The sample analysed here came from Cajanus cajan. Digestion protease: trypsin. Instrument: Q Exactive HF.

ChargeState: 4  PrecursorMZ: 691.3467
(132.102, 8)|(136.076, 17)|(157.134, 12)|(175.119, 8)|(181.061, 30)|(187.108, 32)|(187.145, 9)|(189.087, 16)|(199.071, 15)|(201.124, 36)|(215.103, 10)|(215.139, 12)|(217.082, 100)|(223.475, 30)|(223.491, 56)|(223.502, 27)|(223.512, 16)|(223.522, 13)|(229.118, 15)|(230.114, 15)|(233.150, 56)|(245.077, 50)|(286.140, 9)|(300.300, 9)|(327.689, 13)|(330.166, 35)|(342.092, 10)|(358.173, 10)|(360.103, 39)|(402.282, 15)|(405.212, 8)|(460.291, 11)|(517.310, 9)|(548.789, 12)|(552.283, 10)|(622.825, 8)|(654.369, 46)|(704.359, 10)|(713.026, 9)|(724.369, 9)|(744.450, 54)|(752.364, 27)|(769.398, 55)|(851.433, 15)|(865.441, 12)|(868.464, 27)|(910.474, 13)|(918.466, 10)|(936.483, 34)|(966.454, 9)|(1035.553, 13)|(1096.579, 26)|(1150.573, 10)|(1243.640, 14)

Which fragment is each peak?
* 217.082 = a2
* 769.398 = y6
* 245.077 = b2
* 654.369 = y5
* 360.103 = b3
* 201.124 = DL-CO internal
* 330.166 = DLT internal
* 187.108 = VD-CO internal
* 868.464 = y7
* 752.364 = y6-NH3
* 1096.579 = y9
* 136.076 = imm Y
* 229.118 = DL internal
* 851.433 = y7-NH3
* 402.282 = y3
* 230.114 = TQ internal
* 1243.640 = y10
* 910.474 = y15 2+
* 327.689 = y5 2+
* 548.789 = y9 2+
* 215.139 = LT internal
* 342.092 = b3-H2O
* 358.173 = TQQ internal
* 215.103 = VD internal
* 187.145 = LT-CO internal
* 517.310 = y4
* 175.119 = y1

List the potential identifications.
DEDLTQQIGKDIYFDLVDHDKVR
How sure: near certain
Alternatives: none in contention
Likely co-fragmented peptide: AIKFEFEAVDTI [z=2] - y1 132.102, y2 233.150, b4 460.291, b7 865.441, b8 936.483, b9 1035.553, b10 1150.573